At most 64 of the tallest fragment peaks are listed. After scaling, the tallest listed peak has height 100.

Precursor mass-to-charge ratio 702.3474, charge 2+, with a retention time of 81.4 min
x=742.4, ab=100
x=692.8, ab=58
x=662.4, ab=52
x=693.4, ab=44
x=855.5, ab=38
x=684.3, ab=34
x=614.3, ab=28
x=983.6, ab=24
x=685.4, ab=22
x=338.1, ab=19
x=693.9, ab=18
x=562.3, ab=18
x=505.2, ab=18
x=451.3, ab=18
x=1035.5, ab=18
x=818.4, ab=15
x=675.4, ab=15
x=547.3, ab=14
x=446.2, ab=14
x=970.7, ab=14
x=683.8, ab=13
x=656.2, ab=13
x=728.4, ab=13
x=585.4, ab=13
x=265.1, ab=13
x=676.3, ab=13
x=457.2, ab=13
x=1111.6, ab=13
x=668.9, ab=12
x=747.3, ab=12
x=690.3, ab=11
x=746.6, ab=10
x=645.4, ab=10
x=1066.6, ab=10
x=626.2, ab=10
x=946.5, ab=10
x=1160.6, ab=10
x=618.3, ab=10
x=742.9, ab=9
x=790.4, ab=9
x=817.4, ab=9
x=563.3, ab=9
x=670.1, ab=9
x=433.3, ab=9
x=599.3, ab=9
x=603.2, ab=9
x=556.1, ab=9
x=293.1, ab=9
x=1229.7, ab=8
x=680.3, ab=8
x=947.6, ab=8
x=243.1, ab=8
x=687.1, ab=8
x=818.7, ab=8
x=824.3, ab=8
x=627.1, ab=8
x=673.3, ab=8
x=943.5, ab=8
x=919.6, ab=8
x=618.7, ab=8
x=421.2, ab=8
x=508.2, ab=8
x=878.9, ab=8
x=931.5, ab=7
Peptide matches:
1) YEQQLGAYLYR	0.99
Modified residues: none; Elemental formula: C65H94N16O19; Calculated monoisotopic mass: 1402.6881 Da; Precursor mass error: -5.6 ppm; Share of listed intensity explained: 40%; Bonds covered: 8 of 10; Protein: cysteine desulfurase (AB1Y20_012386, A0AB34IPJ2); Position in protein: 324-334; Species: Prymnesium parvum; Neutral mass: 1402.680 Da
Ions assigned: 265.1 = a2 | 293.1 = b2 | 338.1 = y2 | 421.2 = b3 | 433.3 = y3-18 | 451.3 = y3 | 614.3 = y4 | 662.4 = b5 | 693.4 = precursor-18^2+ | 742.4 = y6 | 790.4 = b7 | 855.5 = y7 | 983.6 = y8 | 1066.6 = b9 | 1111.6 = y9 | 1229.7 = b10

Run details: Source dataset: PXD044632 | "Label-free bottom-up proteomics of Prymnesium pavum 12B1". The sample analysed here came from Prymnesium parvum. The sample: strain: 12B1; material: lyophilized cell pellet; extract: tryptic peptides (urea/SDS lysate). Digestion was done with trypsin. Recorded with CID fragmentation (instrument: Orbitrap Fusion). Fragment m/z values are accurate only to about 0.5.